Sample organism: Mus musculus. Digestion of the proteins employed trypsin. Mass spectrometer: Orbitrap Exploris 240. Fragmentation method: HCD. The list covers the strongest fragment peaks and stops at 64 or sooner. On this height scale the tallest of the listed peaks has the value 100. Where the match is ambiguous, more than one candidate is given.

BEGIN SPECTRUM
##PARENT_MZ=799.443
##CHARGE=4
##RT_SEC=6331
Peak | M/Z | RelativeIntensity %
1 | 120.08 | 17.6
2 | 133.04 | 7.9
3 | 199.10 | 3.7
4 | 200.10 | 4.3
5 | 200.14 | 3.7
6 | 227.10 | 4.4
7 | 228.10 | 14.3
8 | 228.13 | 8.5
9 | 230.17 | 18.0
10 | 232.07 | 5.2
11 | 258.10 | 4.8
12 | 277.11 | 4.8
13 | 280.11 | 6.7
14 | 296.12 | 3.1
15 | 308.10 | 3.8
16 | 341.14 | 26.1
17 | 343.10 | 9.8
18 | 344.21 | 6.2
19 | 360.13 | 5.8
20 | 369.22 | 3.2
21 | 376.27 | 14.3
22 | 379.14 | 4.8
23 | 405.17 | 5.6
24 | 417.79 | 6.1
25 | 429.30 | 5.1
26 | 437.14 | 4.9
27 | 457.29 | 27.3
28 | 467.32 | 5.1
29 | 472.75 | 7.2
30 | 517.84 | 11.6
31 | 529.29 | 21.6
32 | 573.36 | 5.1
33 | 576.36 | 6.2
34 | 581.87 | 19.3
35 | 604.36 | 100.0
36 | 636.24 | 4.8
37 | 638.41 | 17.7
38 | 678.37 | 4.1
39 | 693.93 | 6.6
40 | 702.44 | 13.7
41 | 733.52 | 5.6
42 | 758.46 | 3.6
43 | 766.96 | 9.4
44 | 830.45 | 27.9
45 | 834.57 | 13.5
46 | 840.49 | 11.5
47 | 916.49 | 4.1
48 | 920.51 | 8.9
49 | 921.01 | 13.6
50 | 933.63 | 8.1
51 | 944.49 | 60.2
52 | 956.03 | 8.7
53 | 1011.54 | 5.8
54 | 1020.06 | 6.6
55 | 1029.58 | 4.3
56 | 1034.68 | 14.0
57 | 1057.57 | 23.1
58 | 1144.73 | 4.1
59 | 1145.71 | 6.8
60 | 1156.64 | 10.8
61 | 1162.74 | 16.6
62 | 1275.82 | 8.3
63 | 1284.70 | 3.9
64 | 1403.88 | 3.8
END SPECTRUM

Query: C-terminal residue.
Lysine (K)

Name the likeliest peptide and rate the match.
[TMT6plex]-NLFPENLVQAC[Carbamidomethyl]FQ[Deamidated]QIQTVTK[TMT6plex]K[TMT6plex]
Estimated probability: 0.95
Other contenders: none close

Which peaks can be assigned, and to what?
120.08 [F immonium], 133.04 [C(cam) immonium], 199.10 [int PE-CO], 200.10 [int QA], 200.14 [int NL-CO], 227.10 [int PE], 228.13 [int NL], 230.17 [intact tag], 232.07 [int AC[Carbamidomethyl]], 258.10 [int Q[Deamidated]Q], 277.11 [int FQ[Deamidated]], 280.11 [int C[Carbamidomethyl]F-CO], 308.10 [int C[Carbamidomethyl]F], 341.14 [int PEN], 344.21 [b1], 360.13 [int QAC[Carbamidomethyl]], 376.27 [y1], 379.14 [int AC[Carbamidomethyl]F], 405.17 [int FQ[Deamidated]Q], 417.79 [y3++], 429.30 [a2], 437.14 [int C[Carbamidomethyl]FQ[Deamidated]], 457.29 [b2], 467.32 [y4++], 517.84 [y5++], 573.36 [y6-NH3++], 576.36 [a3], 581.87 [y6++], 604.36 [b3], 638.41 [y7++], 693.93 [y8-NH3++], 702.44 [y8++], 733.52 [y2], 758.46 [y9-NH3++], 766.96 [y9++], 830.45 [b5], 834.57 [y3], 840.49 [y10++], 916.49 [a6], 920.51 [y11++], 921.01 [y11++ isotope], 933.63 [y4], 944.49 [b6], 956.03 [y12++], 1011.54 [y13-NH3++], 1020.06 [y13++], 1029.58 [a7], 1034.68 [y5], 1057.57 [b7], 1144.73 [y6-H2O], 1145.71 [y6-NH3], 1156.64 [b8], 1162.74 [y6], 1275.82 [y7], 1284.70 [b9], 1403.88 [y8]

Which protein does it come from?
Excitatory amino acid transporter 2 (Slc1a2, P43006), residues 174 to 194.